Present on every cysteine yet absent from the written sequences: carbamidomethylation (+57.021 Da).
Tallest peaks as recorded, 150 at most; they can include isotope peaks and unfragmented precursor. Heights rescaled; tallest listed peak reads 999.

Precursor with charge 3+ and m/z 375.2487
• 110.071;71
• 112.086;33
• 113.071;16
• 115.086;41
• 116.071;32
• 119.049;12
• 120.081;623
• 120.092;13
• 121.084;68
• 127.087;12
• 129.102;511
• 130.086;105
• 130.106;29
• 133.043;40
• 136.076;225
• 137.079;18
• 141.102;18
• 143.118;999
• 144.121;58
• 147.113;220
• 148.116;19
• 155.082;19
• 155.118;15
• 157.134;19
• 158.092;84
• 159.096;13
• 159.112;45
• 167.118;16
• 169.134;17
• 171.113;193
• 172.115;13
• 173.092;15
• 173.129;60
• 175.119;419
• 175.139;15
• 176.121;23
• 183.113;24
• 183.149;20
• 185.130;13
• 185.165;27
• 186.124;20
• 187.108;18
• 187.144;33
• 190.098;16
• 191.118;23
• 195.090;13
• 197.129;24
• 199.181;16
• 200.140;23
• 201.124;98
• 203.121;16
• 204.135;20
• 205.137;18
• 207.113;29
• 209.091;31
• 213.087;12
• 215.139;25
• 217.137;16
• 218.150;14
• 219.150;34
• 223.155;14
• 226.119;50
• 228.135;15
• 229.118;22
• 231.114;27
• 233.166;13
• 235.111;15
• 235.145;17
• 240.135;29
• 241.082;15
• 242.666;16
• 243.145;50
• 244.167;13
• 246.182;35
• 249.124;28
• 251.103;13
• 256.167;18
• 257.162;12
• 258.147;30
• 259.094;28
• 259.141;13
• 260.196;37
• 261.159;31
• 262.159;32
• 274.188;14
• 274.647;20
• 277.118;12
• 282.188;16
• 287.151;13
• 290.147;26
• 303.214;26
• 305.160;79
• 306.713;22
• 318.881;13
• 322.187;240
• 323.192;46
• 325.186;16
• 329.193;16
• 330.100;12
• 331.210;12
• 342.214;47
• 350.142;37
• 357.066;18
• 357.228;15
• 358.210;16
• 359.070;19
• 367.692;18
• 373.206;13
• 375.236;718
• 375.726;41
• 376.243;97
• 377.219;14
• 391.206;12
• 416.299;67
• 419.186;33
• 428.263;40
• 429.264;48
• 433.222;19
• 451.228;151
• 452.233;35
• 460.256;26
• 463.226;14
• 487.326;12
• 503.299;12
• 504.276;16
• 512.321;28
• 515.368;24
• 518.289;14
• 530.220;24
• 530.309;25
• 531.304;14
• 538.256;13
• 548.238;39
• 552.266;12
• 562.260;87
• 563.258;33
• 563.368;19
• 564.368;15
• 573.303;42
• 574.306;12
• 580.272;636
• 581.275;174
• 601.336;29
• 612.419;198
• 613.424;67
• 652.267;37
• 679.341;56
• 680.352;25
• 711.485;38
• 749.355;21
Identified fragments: 175.119 is y(1) +R | 303.214 is y(2) +K | 416.299 is y(3) +L | 515.368 is y(4) +V | 612.419 is y(5) +P | 306.713 is y(5) 2+ | 711.485 is y(6) +V | 171.113 is b(2) +AV | 512.321 is b(5) +NKV | 158.092 is y(1)-NH3 | 200.140 is y(3)-NH3 2+ | 143.118 is a(2) | 257.162 is a(3) | 342.214 is internal VNK | 112.086 is Imm-R-NH3 | 144.121 is a(2) isotope | 159.096 is y(1)-NH3 isotope | 172.115 is b(2) isotope | 176.121 is y(1) isotope | 613.424 is y(5) isotope
Sequence: AVNKVPVLKR
Conf.: almost certain, 99%
Matched intensity: 26%
Cleavages seen: 7 of 9
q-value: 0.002
Order not fixed by the main ion series: A1-V2, N3-K4

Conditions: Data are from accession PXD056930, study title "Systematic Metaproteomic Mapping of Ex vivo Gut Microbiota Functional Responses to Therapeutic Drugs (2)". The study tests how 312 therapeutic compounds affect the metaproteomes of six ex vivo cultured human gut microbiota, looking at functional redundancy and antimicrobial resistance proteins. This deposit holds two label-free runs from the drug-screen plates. Experimental condition: organism: human gut metagenome; material: feces (ex vivo cultured gut microbiota). The protease used was trypsin. Which instrument and fragmentation? Orbitrap Exploris 480 and HCD.